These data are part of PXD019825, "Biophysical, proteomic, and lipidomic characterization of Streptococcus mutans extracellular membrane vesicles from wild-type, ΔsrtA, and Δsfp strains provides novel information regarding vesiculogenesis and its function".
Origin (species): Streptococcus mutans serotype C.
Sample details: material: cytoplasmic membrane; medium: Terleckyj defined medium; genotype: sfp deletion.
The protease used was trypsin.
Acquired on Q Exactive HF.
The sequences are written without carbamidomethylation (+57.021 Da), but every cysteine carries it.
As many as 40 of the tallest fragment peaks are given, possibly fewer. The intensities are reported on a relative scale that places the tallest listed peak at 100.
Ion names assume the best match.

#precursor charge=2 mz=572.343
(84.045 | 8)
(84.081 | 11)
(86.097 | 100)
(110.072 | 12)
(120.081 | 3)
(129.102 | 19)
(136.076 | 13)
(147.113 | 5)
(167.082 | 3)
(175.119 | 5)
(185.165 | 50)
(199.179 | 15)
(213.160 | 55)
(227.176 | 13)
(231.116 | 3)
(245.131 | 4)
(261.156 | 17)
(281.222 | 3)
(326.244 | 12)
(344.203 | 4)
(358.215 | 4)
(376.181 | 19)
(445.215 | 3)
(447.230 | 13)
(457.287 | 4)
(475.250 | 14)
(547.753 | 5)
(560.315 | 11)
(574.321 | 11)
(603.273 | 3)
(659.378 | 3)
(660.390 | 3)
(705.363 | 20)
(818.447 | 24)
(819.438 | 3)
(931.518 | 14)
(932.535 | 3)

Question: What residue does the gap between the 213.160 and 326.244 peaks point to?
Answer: For a gap of 113.084, the match is leucine or isoleucine (L/I), with residue mass 113.084.

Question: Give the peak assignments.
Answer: {"y1": 147.11, "y2": 261.16, "y3": 376.18, "y4": 475.25, "y5": 574.32, "y6": 705.36, "y7": 818.45, "y8": 931.52, "b2": 213.16, "b3": 326.24, "y1-H2O": 129.10, "a2": 185.17, "LI-CO internal": 199.18, "LI internal": 227.18, "MV internal": 231.12, "LM internal": 245.13, "LMV internal": 344.20, "ILM internal": 358.22, "ILMV internal": 457.29, "K-NH3 immonium": 84.08, "L/I immonium": 86.10}

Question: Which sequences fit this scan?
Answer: VLILMVVDNK (prob. 99%)

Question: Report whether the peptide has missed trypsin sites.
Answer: No site was missed.

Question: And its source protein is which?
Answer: Protein translocase subunit SecA (secA, Q8DSF0), residues 715 to 724.

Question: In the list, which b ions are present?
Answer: b2 and b3.